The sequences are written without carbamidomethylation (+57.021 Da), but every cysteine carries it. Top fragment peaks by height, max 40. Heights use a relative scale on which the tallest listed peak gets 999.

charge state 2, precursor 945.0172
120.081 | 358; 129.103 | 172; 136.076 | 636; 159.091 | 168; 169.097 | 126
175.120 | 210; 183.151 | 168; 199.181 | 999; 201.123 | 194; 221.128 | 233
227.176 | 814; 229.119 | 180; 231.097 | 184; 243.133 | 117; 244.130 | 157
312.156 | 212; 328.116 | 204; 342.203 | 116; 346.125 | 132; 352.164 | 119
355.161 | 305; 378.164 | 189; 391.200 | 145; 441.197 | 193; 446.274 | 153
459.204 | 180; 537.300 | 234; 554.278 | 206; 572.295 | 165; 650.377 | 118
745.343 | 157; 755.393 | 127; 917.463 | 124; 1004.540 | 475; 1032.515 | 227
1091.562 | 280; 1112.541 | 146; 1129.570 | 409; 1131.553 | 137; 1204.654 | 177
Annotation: y4 = 537.300, y5 +L = 650.377, y8 +PEQ = 1004.540, y9 +S = 1091.562, y10 +L = 1204.654, b2 +IL = 227.176, y1-H2O = 129.103, a2 = 199.181, LLD internal = 342.203, DTE internal = 346.125, PEQ internal = 355.161, LDTE internal = 459.204, PEQLNY internal = 745.343, Y immonium = 136.076
Candidate: ILLDTELSPEQLNYLK - 90%
Mods: none | Precursor error: +0.3 ppm | Matched intensity: 50% | Cleavages seen: 6 of 15 | Protein's organism: Proteus mirabilis | Precursor neutral mass: 1888.020 Da | Order not shown by the fragments: L3-E6, P9-Q11, N13-K16

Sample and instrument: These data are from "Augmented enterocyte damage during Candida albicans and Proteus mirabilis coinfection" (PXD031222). Species listed for the study: Candida albicans and Proteus mirabilis HI4320. Sample conditions: strain: HI4320; medium: KBM cell culture medium; treatment: none (unconditioned medium); time: 5 h. Digestion protease: trypsin. The instrument used was Q Exactive HF.